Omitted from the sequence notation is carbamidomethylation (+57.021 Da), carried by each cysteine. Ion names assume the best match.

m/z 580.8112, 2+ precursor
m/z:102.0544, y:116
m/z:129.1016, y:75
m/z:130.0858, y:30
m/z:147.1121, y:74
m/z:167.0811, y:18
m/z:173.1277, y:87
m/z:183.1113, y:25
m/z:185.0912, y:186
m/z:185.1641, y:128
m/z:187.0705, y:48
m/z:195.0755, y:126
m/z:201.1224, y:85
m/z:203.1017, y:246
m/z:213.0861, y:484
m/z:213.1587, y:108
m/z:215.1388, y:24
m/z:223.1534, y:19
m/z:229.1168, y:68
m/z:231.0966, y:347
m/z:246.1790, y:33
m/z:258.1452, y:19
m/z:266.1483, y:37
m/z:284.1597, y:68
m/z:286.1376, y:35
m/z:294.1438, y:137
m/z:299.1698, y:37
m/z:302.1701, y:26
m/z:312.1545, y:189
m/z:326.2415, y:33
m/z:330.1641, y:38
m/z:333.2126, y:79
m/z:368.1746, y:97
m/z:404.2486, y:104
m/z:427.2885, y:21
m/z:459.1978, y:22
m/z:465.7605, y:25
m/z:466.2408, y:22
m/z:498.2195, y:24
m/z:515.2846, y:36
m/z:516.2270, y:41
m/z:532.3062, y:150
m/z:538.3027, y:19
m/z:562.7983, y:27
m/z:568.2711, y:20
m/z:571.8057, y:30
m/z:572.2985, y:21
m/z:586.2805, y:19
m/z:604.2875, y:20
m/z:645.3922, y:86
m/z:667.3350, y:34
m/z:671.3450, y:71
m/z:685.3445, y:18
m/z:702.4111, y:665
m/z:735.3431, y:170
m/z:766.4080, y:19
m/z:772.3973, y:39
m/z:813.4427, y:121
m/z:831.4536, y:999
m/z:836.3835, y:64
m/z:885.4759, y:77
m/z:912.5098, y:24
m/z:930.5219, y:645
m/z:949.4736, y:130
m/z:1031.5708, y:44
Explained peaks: 102.0544 = a1; 129.1016 = y1-H2O; 130.0858 = y1-NH3; 147.1121 = y1; 173.1277 = internal TV-CO; 183.1113 = internal TV-H2O; 187.0705 = internal EG; 201.1224 = internal TV; 203.1017 = a2; 213.0861 = b2-H2O; 229.1168 = internal VE; 231.0966 = b2; 246.1790 = y2; 258.1452 = y5-NH3²⁺; 286.1376 = internal VEG; 299.1698 = internal GIQ; 302.1701 = a3; 312.1545 = b3-H2O; 330.1641 = b3; 333.2126 = y3; 404.2486 = y4; 465.7605 = y9²⁺; 498.2195 = b5-H2O; 515.2846 = y5-NH3; 516.2270 = b5; 532.3062 = y5; 571.8057 = parent-H2O²⁺; 572.2985 = parent-NH3²⁺; 645.3922 = y6; 702.4111 = y7; 813.4427 = y8-H2O; 831.4536 = y8; 912.5098 = y9-H2O; 930.5219 = y9; 1031.5708 = y10
Best match: [Acetyl]-STVEGIQASVK, 99%
Elemental formula: C49H85N13O19; Mass error: -0.5 ppm; Matched intensity: 74%; Bonds covered: 10 of 10; Species: Homo sapiens

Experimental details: Species of origin: Homo sapiens. For digestion, trypsin was used. The data were collected using HCD fragmentation.